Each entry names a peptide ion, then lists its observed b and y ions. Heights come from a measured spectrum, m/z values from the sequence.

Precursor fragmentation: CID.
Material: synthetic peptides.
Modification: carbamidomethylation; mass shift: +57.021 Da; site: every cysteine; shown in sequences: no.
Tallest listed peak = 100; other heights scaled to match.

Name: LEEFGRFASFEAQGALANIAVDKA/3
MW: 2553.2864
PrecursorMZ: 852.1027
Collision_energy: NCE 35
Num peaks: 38
333.177 6 y_3
432.245 9 y_4
503.282 7 y_5
585.828 5 y_12^2+
592.790 2 b_10^2+
616.366 4 y_6
657.312 6 b_11^2+
685.867 2 y_14^2+
692.830 7 b_12^2+
730.409 19 y_7
732.367 4 b_6
756.859 20 b_13^2+
759.402 2 y_15^2+
785.370 14 b_14^2+
801.446 21 y_8
802.918 10 y_16^2+
820.889 26 b_15^2+
877.431 27 b_16^2+
879.436 4 b_7
912.949 27 b_17^2+
914.531 23 y_9
950.473 6 b_8
969.971 11 b_18^2+
985.568 6 y_10
1018.532 5 y_20^2+
1026.513 33 b_19^2+
1037.505 2 b_9
1042.589 15 y_11
1062.031 51 b_20^2+
1092.066 2 y_21^2+
1111.566 95 b_21^2+
1156.587 5 y_22^2+
1169.079 100 b_22^2+
1170.648 62 y_12
1184.573 4 b_10
1241.685 2 y_13
1313.616 2 b_11
1384.653 2 b_12

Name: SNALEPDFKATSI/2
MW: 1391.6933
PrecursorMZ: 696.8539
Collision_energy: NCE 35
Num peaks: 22
202.082 1 b_2
273.119 10 b_3
386.203 8 b_4
501.748 5 b_9^2+
515.246 35 b_5
519.314 4 y_5
537.267 7 b_10^2+
587.791 6 b_11^2+
596.316 2 y_11^2+
612.299 2 b_6
631.307 2 b_12^2+
653.338 3 y_12^2+
666.382 14 y_6
781.409 1 y_7
874.394 4 b_8
878.462 100 y_8
1002.489 3 b_9
1007.504 22 y_9
1073.526 3 b_10
1120.589 6 y_10
1174.574 2 b_11
1191.626 2 y_11

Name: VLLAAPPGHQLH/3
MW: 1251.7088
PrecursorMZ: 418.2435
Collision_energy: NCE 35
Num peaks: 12
156.077 3 y_1
213.160 14 b_2
326.244 5 b_3
393.206 8 y_7^2+
397.219 1 y_3
397.281 3 b_4
428.725 9 y_8^2+
464.243 15 y_9^2+
468.318 1 b_5
520.785 100 y_10^2+
549.327 2 b_11^2+
577.327 4 y_11^2+

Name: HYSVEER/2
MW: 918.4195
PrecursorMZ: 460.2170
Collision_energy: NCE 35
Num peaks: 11
175.119 6 y_1
301.130 53 b_2
304.162 40 y_2
388.162 2 b_3
433.204 3 y_3
487.230 1 b_4
532.273 7 y_4
616.273 28 b_5
619.305 100 y_5
745.315 5 b_6
782.368 52 y_6

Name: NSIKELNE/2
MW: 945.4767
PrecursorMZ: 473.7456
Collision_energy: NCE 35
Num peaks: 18
148.060 15 y_1
202.082 30 b_2
262.103 52 y_2
315.166 54 b_3
316.666 8 y_5^2+
343.198 1 b_6^2+
373.208 5 y_6^2+
375.187 3 y_3
400.219 7 b_7^2+
416.724 7 y_7^2+
443.261 6 b_4
504.230 5 y_4
572.304 3 b_5
632.325 100 y_5
685.388 36 b_6
745.409 64 y_6
799.431 40 b_7
832.441 3 y_7

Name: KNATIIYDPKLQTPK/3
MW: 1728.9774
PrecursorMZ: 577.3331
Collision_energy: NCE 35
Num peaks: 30
243.145 1 b_2
345.213 11 y_3
357.729 2 y_6^2+
402.734 1 b_7^2+
406.255 100 y_7^2+
415.230 2 b_4
460.248 2 b_8^2+
463.769 3 y_8^2+
473.272 2 y_4
508.774 5 b_9^2+
528.314 13 b_5
545.301 7 y_9^2+
586.356 8 y_5
601.843 2 y_10^2+
629.364 3 b_11^2+
641.398 14 b_6
658.385 4 y_11^2+
693.393 22 b_12^2+
708.909 7 y_12^2+
714.451 3 y_6
744.427 11 y_13^2+
792.443 8 b_14^2+
801.448 44 y_14^2+
804.461 5 b_7
811.504 10 y_7
919.488 63 b_8
926.531 3 y_8
1089.594 3 y_9
1202.678 2 y_10
1257.720 2 b_11

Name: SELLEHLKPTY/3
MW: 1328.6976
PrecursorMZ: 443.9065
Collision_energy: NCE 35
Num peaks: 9
182.081 1 y_1
217.082 19 b_2
330.166 4 b_3
380.182 5 y_3
500.777 20 y_8^2+
508.277 2 y_4
557.319 100 y_9^2+
574.819 5 b_10^2+
621.361 6 y_5